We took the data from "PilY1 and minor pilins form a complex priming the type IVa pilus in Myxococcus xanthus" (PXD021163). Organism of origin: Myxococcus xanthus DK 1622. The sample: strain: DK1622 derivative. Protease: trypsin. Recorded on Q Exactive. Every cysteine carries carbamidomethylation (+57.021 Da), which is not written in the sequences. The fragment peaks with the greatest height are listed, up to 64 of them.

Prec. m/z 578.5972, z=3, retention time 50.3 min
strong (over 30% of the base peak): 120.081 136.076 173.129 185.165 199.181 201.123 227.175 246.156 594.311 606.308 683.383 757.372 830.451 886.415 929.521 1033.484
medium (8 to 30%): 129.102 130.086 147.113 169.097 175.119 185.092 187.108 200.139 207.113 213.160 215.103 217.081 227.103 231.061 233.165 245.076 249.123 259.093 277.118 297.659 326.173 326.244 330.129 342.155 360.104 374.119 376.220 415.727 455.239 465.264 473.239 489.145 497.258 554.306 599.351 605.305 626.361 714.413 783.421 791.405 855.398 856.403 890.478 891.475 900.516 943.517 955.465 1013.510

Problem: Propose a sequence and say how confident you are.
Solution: {"VDDEELFEYPGHGAR": "99%"}

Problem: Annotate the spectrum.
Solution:
175.119  y1
246.156  y2
497.258  y5
594.311  y6
297.659  y6 2+
757.372  y7
886.415  y8
1033.484  y9
215.103  b2
330.129  b3
187.108  a2
360.104  int DDE
374.119  int DEE
489.145  int DDEE
120.081  imm. F
136.076  imm. Y
Further peaks fit a co-eluting peptide: LLVFGHITQK, 2+, precursor 578.35. Ions: y1 147.113, b2 227.175, b3 326.244, y3 376.220, y5 626.361, y6 683.383, y7 830.451, y8 929.521